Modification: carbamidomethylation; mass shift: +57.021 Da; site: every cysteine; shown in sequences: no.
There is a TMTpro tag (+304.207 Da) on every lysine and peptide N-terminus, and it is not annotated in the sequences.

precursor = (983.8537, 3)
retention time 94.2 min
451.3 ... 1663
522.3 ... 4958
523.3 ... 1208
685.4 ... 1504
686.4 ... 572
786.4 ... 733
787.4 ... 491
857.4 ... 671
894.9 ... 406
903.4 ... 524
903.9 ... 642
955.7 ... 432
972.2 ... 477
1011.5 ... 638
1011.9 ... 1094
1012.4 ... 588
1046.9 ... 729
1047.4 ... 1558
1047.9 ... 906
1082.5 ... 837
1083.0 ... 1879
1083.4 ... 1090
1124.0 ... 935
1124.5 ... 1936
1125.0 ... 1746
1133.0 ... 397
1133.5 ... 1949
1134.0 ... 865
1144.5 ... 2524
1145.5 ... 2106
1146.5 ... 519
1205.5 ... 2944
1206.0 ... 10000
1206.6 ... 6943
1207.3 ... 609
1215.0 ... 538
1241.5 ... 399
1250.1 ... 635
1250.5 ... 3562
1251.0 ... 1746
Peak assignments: y1 451.3, y2 522.3, y2 13C 523.3, y3 685.4, y3 13C 686.4, y4 786.4, y5 857.4, y14^2+ 903.9, b16^2+ 1011.9, b17^2+ 1047.4, b18^2+ 1083.0, y19^2+ or b19-18^2+ 1124.0, b19^2+ 1133.5, b8 1144.5, b8 13C 1145.5, b20-18^2+ 1206.0, b20^2+ 1215.0, b21^2+ 1250.5
Possible sequences:
* WDPSPAGEPPNDLDIIAATYAK (0.90)
Modified residues: only the fixed ones
Molecular formula: C122[13C]14H207N27[15N]4O41
Share of listed intensity explained: 60%
Bond coverage: 7 of 21
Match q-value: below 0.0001
Taxon: Streptomyces formicae
Observed mass: 2948.539 Da
Stretches of unproven order: W1-E8, P9-I16

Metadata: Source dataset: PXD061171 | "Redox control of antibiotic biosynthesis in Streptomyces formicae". Sample organism: Streptomyces formicae. Experimental condition: material: whole-cell biomass; medium: SFM agar; time: 5 days growth. The enzyme used for digestion was trypsin. MS2 spectra: CID, acquired on Orbitrap Eclipse. Fragments were measured at unit resolution, so match them within 0.5 m/z.